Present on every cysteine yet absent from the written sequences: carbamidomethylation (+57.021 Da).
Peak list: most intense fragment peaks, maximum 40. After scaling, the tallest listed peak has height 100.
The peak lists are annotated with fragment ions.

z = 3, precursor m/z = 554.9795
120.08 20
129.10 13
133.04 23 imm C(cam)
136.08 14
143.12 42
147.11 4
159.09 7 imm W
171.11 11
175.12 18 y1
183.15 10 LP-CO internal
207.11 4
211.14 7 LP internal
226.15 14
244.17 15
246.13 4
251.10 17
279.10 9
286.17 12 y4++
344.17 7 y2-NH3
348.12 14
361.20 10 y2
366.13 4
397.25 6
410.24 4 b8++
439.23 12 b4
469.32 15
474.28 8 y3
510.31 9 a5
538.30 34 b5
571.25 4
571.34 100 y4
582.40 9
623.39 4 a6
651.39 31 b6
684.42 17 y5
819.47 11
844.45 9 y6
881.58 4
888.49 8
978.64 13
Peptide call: LSTHVLPACLPLWR
Probability correct: 0.99
PTMs: only the fixed ones; Chemical formula: C77H123N21O18S; Precursor mass error: +5.5 ppm; Share of listed intensity explained: 56%; Source protein: Neurotrypsin (Prss12, O08762); Observed mass: 1661.917 Da

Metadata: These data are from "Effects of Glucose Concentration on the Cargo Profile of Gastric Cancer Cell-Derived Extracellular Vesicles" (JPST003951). The specimen is from Mus musculus. Experimental condition: strain: GAN-KP gastric cancer cells; material: extracellular vesicles from conditioned medium. Enzyme used for proteolysis: trypsin. What were the spectra measured on? Q Exactive.